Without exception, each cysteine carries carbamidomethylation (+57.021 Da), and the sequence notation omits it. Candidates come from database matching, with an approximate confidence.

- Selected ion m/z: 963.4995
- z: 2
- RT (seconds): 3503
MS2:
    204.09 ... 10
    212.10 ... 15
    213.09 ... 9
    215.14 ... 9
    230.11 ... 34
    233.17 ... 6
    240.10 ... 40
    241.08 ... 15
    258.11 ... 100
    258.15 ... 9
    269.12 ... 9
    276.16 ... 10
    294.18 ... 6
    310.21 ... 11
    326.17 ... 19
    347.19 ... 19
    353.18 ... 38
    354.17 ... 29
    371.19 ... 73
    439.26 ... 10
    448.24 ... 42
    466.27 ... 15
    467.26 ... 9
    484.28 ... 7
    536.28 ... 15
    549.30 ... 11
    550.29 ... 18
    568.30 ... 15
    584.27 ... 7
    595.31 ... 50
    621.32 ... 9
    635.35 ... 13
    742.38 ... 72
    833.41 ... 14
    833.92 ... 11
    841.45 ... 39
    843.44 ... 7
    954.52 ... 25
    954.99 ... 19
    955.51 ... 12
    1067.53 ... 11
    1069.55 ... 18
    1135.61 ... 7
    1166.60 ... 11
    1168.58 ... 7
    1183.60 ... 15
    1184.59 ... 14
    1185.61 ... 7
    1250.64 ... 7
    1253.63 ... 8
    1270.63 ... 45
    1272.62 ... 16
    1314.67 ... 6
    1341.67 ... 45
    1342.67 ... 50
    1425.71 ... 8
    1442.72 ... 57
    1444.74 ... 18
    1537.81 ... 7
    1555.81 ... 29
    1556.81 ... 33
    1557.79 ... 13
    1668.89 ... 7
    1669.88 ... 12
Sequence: QEILTASNDIVFFTAEK (confident)
Modified residues: none
Formula: C87H136N20O29
Theoretical neutral mass: 1924.9782 Da
Error: +3.2 ppm
Bond coverage: 13 of 16
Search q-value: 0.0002
From protein: Apolipophorin isoform X1 (LOC113521068, A0A6J1X726)
Residues: 904-920
Taxon: Galleria mellonella
Observed mass: 1924.984 Da
Residues the ladder does not order: Q1-E2, N8-D9, E16-K17
Interpreted peaks: internal LT 215.14 | a2 230.11 | b2-H2O 240.10 | b2-NH3 241.08 | b2 258.11 | y2-H2O 258.15 | y2 276.16 | y3 347.19 | b3-H2O 353.18 | b3-NH3 354.17 | b3 371.19 | y4 448.24 | b4-H2O 466.27 | b4 484.28 | b5-NH3 568.30 | y5 595.31 | y6 742.38 | y7 841.45 | y8 954.52 | prec-NH3 2+ 954.99 | b10-H2O 1067.53 | b11-H2O 1166.60 | y10 1183.60 | y11 1270.63 | b12-NH3 1314.67 | y12 1341.67 | y12 isotope 1342.67 | y13 1442.72 | y14 1555.81 | y14 isotope 1556.81 | y15 1668.89 | y15 isotope 1669.88

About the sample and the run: The sample was obtained from Galleria mellonella. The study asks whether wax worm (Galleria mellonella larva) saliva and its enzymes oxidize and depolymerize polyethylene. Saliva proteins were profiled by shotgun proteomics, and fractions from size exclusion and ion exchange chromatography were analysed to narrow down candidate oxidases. The sample: material: saliva; time: larva; medium: beeswax. Digestion: trypsin. The spectra were recorded on Q Exactive HF.